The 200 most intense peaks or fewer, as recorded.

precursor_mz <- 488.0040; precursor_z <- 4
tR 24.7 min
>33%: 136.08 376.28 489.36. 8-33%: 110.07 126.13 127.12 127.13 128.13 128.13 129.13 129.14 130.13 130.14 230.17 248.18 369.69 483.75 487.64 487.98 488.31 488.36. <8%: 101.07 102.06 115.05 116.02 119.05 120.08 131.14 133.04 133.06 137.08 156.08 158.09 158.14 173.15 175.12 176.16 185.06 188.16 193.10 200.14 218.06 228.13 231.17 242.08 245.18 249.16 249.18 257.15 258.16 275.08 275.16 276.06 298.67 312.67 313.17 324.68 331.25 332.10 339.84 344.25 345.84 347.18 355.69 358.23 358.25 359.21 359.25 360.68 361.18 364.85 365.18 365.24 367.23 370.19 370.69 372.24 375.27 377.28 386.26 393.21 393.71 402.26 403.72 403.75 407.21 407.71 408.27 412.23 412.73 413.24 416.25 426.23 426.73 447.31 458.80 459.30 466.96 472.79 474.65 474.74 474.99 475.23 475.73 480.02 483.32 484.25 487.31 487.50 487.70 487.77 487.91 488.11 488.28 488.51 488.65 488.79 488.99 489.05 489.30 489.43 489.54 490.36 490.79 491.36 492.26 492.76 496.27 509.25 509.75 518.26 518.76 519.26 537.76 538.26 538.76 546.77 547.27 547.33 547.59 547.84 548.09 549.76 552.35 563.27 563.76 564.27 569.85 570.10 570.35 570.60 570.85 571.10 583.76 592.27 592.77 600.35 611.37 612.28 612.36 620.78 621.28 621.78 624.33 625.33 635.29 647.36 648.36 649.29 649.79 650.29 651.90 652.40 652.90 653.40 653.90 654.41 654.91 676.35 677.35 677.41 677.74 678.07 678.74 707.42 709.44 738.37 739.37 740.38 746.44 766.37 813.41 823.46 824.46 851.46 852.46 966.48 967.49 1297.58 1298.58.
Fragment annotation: 376.28 (y1), 245.18 (y2++), 709.44 (y4), 492.26 (y7++), 367.23 (b1), 496.27 (b2), 624.33 (b3), 312.67 (b3++), 738.37 (b4), 369.69 (b4++), 851.46 (b5), 426.23 (b5++), 966.48 (b6), 483.75 (b6++), 563.76 (b7++), 592.27 (b8++), 620.78 (b9++), 1297.58 (b10), 649.29 (b10++), 360.68 (b4-H2O++), 361.18 (b4-NH3++), 474.74 (b6-H2O++), 475.23 (b6-NH3++), 583.76 (b8-NH3++), 823.46 (a5), 115.05 (internal GG), 200.14 (internal NI-CO), 218.06 (internal C[Carbamidomethyl]G), 228.13 (internal NI), 275.08 (internal C[Carbamidomethyl]GG), 276.06 (internal DC[Carbamidomethyl]), 332.10 (internal C[Carbamidomethyl]GGG), 101.07 (Q immonium), 102.06 (E immonium), 110.07 (H immonium), 133.04 (C(cam) immonium), 136.08 (Y immonium), 230.17 (intact tag), 126.13 (tag reporter), 127.12 (tag reporter), 127.13 (tag reporter), 128.13 (tag reporter), 128.13 (tag reporter), 129.13 (tag reporter), 129.14 (tag reporter), 130.13 (tag reporter), 130.14 (tag reporter), 131.14 (tag reporter), 137.08 (Y immonium isotope), 231.17 (intact tag isotope), 313.17 (b3++ isotope), 370.19 (b4++ isotope), 370.69 (b4++ 2nd isotope), 377.28 (y1 isotope), 426.73 (b5++ isotope), 475.73 (b6-NH3++ isotope), 484.25 (b6++ isotope), 492.76 (y7++ isotope), 564.27 (b7++ isotope), 592.77 (b8++ isotope), 621.28 (b9++ isotope), 621.78 (b9++ 2nd isotope), 625.33 (b3 isotope), 649.79 (b10++ isotope), 650.29 (b10++ 2nd isotope), 739.37 (b4 isotope), 740.38 (b4 2nd isotope), 824.46 (a5 isotope), 852.46 (b5 isotope), 967.49 (b6 isotope), 1298.58 (b10 isotope)
Assignment: [TMT6plex]-HEQNIDC[Carbamidomethyl]GGGYLK[TMT6plex]
Reliability: very high, 99%
Modifications: a TMT 6/10/11-plex tag on the N-terminus, carbamidomethylation on C7 and a TMT 6/10/11-plex tag on K13
Chemical formula: C78[13C]8H135N21[15N]2O26S
Precursor mass error: -0.5 ppm
Matched intensity: 48%
Bonds covered: 12 of 12
From protein: Calreticulin (A0A193DUV8)
Position in protein: 97-109
Observed mass: 1947.987 Da

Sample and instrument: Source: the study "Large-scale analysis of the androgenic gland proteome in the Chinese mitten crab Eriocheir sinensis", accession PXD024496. The sample analysed here came from Eriocheir sinensis. Recorded for this sample: material: androgenic gland. Digestion protease: trypsin. How were the spectra acquired? On Q Exactive HF, using HCD.